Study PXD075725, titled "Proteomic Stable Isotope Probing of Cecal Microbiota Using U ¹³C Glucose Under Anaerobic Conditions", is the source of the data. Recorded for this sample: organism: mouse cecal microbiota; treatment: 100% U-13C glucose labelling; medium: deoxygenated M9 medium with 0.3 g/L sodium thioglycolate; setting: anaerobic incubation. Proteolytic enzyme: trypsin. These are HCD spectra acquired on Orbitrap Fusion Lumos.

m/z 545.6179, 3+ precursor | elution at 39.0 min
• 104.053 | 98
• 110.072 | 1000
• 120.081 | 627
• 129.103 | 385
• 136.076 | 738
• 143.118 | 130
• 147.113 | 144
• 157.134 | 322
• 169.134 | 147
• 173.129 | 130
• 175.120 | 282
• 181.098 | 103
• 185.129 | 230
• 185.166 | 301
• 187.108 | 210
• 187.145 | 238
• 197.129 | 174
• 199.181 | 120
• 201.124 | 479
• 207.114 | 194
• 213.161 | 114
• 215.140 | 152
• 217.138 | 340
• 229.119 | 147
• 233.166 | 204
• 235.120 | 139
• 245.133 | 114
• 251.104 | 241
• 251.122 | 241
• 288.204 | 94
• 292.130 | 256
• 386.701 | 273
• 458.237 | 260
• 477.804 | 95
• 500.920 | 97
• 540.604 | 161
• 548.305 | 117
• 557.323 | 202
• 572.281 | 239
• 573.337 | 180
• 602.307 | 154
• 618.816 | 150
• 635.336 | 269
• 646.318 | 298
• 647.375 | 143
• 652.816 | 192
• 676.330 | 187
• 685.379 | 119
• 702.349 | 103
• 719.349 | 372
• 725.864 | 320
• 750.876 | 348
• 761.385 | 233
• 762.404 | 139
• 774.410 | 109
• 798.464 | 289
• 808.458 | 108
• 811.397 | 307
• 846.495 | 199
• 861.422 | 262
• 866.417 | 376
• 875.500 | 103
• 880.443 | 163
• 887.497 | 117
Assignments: y1 at 147.113, y6 at 774.410, y7 at 887.497, y10 2+ at 618.816, y11 2+ at 676.330, y12 2+ at 725.864, y13 2+ at 761.385, b2 at 185.129, y1-H2O at 129.103, a2 at 157.134, immonium Y at 136.076
What it could be: {"IAVDGYELDEVQRK": "99%"}
Theoretical neutral mass: 1633.8312 Da
Matched intensity: 20%
Measured neutral mass: 1633.832 Da
Looks chimeric with: HPVIGMHFFNPADR (3+), giving y1 at 175.120, b2 at 235.120, y4 at 458.237, y5 at 572.281, b6 at 635.336, y6 at 719.349, y7 at 866.417